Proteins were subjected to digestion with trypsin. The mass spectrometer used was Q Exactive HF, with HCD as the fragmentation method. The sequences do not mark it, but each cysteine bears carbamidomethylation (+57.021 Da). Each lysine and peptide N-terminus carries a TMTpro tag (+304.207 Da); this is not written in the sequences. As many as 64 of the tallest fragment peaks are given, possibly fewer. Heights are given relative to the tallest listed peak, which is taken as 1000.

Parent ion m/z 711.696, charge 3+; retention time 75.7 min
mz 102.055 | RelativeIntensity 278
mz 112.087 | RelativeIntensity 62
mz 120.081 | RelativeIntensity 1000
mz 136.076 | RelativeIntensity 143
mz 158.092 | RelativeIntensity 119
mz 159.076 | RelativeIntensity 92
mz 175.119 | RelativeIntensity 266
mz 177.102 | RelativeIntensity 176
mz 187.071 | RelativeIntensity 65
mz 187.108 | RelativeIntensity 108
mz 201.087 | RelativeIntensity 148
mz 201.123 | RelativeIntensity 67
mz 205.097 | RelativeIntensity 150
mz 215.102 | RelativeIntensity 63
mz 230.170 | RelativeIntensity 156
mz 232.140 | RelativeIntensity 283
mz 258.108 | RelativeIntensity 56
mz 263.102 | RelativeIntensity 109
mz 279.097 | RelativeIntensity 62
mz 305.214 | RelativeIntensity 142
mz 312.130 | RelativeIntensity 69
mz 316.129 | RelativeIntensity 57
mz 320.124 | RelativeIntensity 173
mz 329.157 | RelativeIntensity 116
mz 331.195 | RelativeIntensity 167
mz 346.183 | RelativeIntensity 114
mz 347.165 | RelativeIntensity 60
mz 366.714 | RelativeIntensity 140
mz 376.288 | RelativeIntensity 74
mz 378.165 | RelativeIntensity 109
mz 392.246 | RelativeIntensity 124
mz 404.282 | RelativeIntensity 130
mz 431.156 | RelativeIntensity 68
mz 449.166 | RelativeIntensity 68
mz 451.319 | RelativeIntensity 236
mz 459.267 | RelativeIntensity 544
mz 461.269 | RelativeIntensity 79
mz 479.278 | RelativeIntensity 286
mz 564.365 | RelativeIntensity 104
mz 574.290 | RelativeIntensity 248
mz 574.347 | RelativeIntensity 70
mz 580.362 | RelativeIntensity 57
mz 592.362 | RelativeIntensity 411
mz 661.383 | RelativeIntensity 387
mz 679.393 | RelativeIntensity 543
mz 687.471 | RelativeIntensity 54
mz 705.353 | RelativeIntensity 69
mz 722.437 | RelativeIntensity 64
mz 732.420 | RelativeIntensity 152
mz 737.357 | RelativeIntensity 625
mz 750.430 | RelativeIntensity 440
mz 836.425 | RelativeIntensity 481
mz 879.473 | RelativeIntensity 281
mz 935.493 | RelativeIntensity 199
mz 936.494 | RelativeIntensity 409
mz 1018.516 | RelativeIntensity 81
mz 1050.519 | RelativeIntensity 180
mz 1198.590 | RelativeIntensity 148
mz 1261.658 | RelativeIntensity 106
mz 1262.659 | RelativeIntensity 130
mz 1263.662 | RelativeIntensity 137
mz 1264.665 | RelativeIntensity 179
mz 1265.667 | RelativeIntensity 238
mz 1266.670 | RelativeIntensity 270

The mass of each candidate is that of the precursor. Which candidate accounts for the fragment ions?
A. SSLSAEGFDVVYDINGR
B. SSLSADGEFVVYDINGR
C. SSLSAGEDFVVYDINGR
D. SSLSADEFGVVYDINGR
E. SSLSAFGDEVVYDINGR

A. The number of matched b and y ions is 17 for A, 14 for B, 15 for C, 14 for D and 14 for E.

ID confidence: very high
Assignments:
120.081	imm. F
737.357	y6
459.267	y4
679.393	b4
836.425	y7
750.430	b5
592.362	b3
936.494	b7
661.383	b4-H2O
479.278	b2
232.140	y2
879.473	b6
102.055	imm. E
175.119	y1
574.290	y5
935.493	y8
1050.519	y9
177.102	internal GF-CO
320.124	internal GFD
732.420	b5-H2O
205.097	internal GF
201.087	internal AE
1198.590	b9
136.076	imm. Y
305.214	cleaved tag
392.246	b1
158.092	y1-NH3
329.157	y3-NH3
346.183	y3
378.165	internal VYD
263.102	internal FD
187.108	internal DV-CO
564.365	a3
159.076	internal SA
461.269	b2-H2O
574.347	b3-H2O
449.166	internal EGFD
201.123	internal SL
187.071	internal EG
722.437	a5
215.102	internal DV
279.097	internal YD
112.087	imm. R-NH3
258.108	internal AEG